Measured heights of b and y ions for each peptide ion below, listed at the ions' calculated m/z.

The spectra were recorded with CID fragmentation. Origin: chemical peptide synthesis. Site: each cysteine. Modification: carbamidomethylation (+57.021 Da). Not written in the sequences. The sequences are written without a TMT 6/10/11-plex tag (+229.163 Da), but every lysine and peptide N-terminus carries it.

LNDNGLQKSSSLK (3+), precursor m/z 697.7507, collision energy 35
343.254 [600] "b1"
376.276 [1200] "y1"
457.297 [500] "b2"
489.360 [600] "y2"
554.361 [1200] "y6^2+"
572.324 [5698] "b3"
576.392 [800] "y3"
618.390 [1100] "y7^2+"
663.424 [1300] "y4"
671.398 [2500] "b8^2+"
674.932 [800] "y8^2+"
686.367 [1300] "b4"
703.443 [300] "y9^2+"
714.914 [800] "b9^2+"
743.389 [900] "b5"
750.456 [1999] "y5"
758.430 [600] "b10^2+"
760.464 [9999] "y10^2+"
801.946 [1000] "b11^2+"
817.978 [900] "y11^2+"
856.473 [700] "b6"
858.488 [1100] "b12^2+"
874.999 [3000] "y12^2+"
984.531 [600] "b7"
1107.714 [300] "y6"
1235.772 [100] "y7"

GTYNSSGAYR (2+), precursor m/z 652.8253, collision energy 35
287.192 [1100] "b1"
338.182 [1300] "y2"
377.678 [300] "y7^2+"
388.239 [1700] "b2"
409.219 [500] "y3"
466.241 [1100] "y4"
509.733 [200] "y9^2+"
551.303 [2199] "b3"
553.273 [1600] "y5"
640.305 [1200] "y6"
665.346 [3100] "b4"
752.378 [2099] "b5"
754.348 [1999] "y7"
839.410 [2199] "b6"
896.431 [3200] "b7"
917.411 [2800] "y8"
967.468 [9999] "b8"
1018.459 [1700] "y9"
1130.532 [5097] "b9"

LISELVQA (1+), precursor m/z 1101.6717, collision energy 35
343.254 [300] "b1"
456.338 [900] "b2"
543.370 [600] "b3"
672.413 [3300] "b4"
785.497 [6601] "b5"
884.565 [9999] "b6"
1012.624 [6498] "b7"

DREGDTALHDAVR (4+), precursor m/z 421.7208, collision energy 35
175.119 [500] "y1"
251.153 [300] "b2^2+"
274.187 [300] "y2"
299.159 [4699] "y5^2+"
315.674 [100] "b3^2+"
345.197 [100] "b1"
345.224 [2800] "y3"
355.701 [400] "y6^2+"
391.219 [200] "y7^2+"
441.743 [1400] "y8^2+"
447.229 [5600] "y12^3+"
452.222 [700] "b6^2+"
460.251 [7001] "y4"
470.899 [1500] "b11^3+"
487.741 [3899] "b7^2+"
503.921 [300] "b12^3+"
527.767 [300] "y10^2+"
544.283 [9999] "b8^2+"
592.289 [100] "y11^2+"
597.310 [1500] "y5"
612.812 [200] "b9^2+"
710.394 [100] "y6"
974.474 [200] "b7"

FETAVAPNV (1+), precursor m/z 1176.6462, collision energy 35
506.281 [500] "b2"
607.329 [800] "b3"
678.366 [2400] "b4"
777.434 [5600] "b5"
848.472 [9999] "b6"
945.524 [100] "b7"
1059.567 [500] "b8"

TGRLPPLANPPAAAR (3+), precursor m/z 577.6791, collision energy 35
175.119 [1400] "y1"
243.145 [700] "y5^2+"
246.156 [200] "y2"
272.674 [4599] "b3^2+"
291.672 [3100] "y6^2+"
317.193 [300] "y3"
329.216 [1000] "b4^2+"
331.218 [1300] "b1"
348.693 [300] "y7^2+"
377.742 [900] "b5^2+"
384.212 [100] "y8^2+"
388.239 [1600] "b2"
426.269 [1899] "b6^2+"
482.811 [3401] "b7^2+"
485.283 [4599] "y5"
489.280 [600] "y10^2+"
518.329 [5898] "b8^2+"
537.806 [5400] "y11^2+"
544.340 [1300] "b3"
582.336 [5698] "y6"
594.348 [300] "y12^2+"
623.877 [3501] "b10^2+"
657.424 [1000] "b4"
672.399 [700] "y13^2+"
696.379 [3601] "y7"
700.910 [1700] "y14^2+"
707.922 [3899] "b12^2+"
743.441 [9999] "b13^2+"
754.477 [100] "b5"
767.416 [2800] "y8"
778.959 [9701] "b14^2+"
880.500 [700] "y9"
964.614 [500] "b7"
977.553 [1200] "y10"
1035.651 [900] "b8"
1074.605 [1899] "y11"
1149.694 [1999] "b9"
1187.690 [300] "y12"

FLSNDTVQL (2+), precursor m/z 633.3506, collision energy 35
260.160 [3501] "y2"
359.229 [300] "y3"
377.239 [200] "b1"
460.277 [100] "y4"
490.323 [700] "b2"
575.304 [100] "y5"
577.355 [3300] "b3"
691.398 [200] "b4"
776.378 [200] "y7"
806.425 [500] "b5"
889.463 [900] "y8"
907.472 [2199] "b6"
1006.541 [9999] "b7"
1134.599 [200] "b8"

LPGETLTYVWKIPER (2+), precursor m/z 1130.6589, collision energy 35
343.254 [900] "b1"
401.214 [500] "y3"
497.328 [100] "b3"
514.298 [300] "y4"
626.371 [600] "b4"
727.419 [300] "b5"
767.453 [100] "y10^2+"
817.977 [600] "y11^2+"
840.503 [500] "b6"
871.556 [600] "y5"
874.013 [1000] "b11^2+"
911.009 [100] "y13^2+"
930.555 [1000] "b12^2+"
941.551 [500] "b7"
959.535 [9999] "y14^2+"
1043.603 [500] "b14^2+"
1057.636 [1700] "y6"
1104.614 [400] "b8"
1156.704 [800] "y7"
1203.682 [700] "b9"
1319.767 [1100] "y8"
1389.762 [200] "b10"
1420.815 [1200] "y9"
1533.899 [400] "y10"
1634.947 [1000] "y11"
1747.019 [600] "b11"
1763.989 [300] "y12"
1821.011 [200] "y13"
1860.104 [600] "b12"
1918.064 [5297] "y14"

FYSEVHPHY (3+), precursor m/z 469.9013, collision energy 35
182.081 [1100] "y1"
277.130 [800] "y4^2+"
319.140 [900] "y2"
326.664 [2199] "y5^2+"
377.239 [300] "b1"
391.185 [200] "y6^2+"
416.193 [9999] "y3"
434.701 [400] "y7^2+"
496.756 [1400] "b6^2+"
540.302 [700] "b2"
553.252 [600] "y4"
613.811 [3899] "b8^2+"
627.334 [1700] "b3"
652.320 [500] "y5"
756.377 [3401] "b4"
781.363 [200] "y6"
855.445 [1200] "b5"
992.504 [300] "b6"

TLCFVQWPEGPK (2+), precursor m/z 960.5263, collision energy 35
331.218 [400] "b1"
376.276 [1000] "y1"
444.302 [600] "b2"
473.328 [1000] "y2"
530.350 [3798] "y3"
604.333 [1100] "b3"
659.393 [600] "y4"
738.879 [300] "y10^2+"
751.401 [2300] "b4"
756.445 [9999] "y5"
850.469 [3601] "b5"
942.525 [3100] "y6"
978.528 [5297] "b6"
1070.583 [1200] "y7"
1164.607 [5297] "b7"
1169.652 [1000] "y8"
1316.720 [700] "y9"
1390.703 [1700] "b9"
1447.724 [400] "b10"
1476.751 [600] "y10"
1589.835 [300] "y11"

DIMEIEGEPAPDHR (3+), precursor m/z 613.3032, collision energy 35
298.151 [500] "y5^2+"
312.178 [1999] "y2"
346.677 [3000] "y6^2+"
439.709 [1500] "y8^2+"
458.281 [1500] "b2"
504.231 [1000] "y9^2+"
524.258 [3000] "y4"
560.773 [500] "y10^2+"
589.322 [1500] "b3"
595.295 [5000] "y5"
690.814 [500] "y12^2+"
692.347 [9999] "y6"
718.364 [4499] "b4"
747.356 [500] "y13^2+"
831.448 [4499] "b5"
832.395 [3000] "b13^2+"
878.411 [1500] "y8"
960.491 [1999] "b6"
1017.512 [1000] "b7"
1146.555 [2500] "b8"